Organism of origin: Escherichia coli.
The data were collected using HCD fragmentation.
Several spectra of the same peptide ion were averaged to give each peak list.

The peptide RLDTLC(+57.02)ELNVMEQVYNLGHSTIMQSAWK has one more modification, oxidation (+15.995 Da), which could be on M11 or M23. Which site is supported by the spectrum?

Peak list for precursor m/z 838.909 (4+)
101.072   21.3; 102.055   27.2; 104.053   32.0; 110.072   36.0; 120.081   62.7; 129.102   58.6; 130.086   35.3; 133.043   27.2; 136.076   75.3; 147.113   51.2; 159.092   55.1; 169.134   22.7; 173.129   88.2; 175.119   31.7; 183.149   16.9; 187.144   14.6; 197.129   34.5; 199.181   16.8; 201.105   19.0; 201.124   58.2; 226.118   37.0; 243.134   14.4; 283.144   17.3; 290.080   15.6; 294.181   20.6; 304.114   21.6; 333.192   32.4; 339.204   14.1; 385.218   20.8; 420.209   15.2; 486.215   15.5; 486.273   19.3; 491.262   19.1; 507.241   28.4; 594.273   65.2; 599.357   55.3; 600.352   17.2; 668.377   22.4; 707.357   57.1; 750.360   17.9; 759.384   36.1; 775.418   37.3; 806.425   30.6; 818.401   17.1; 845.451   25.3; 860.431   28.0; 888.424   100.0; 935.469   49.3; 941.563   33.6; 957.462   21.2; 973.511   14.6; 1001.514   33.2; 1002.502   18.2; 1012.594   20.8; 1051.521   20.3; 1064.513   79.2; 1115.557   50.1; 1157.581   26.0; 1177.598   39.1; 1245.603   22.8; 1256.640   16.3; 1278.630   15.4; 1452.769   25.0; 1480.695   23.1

The residue carrying it is M11: RLDTLC(+57.02)ELNVM(+15.99)EQVYNLGHSTIMQSAWK. M11, not M23, is consistent with y6 at 750.360, y9 at 1051.521 and y11 at 1245.603.

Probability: 0.99
What each peak is:
b7	888.42
imm Y	136.08
y1-H2O	129.10
b5	599.36
imm W	159.09
y1	147.11
b9	1115.56
b6	759.38
imm H	110.07
y1-NH3	130.09
b8	1001.51
y2	333.19
imm M	104.05
a7	860.43
imm E	102.06
imm C(cam)	133.04
y11	1245.60
imm Q	101.07
b3	385.22
y9	1051.52
b4	486.27
y4	491.26
b8 iso1	1002.50
y6	750.36
b5 iso1	600.35
y14 2+	818.40
a8	973.51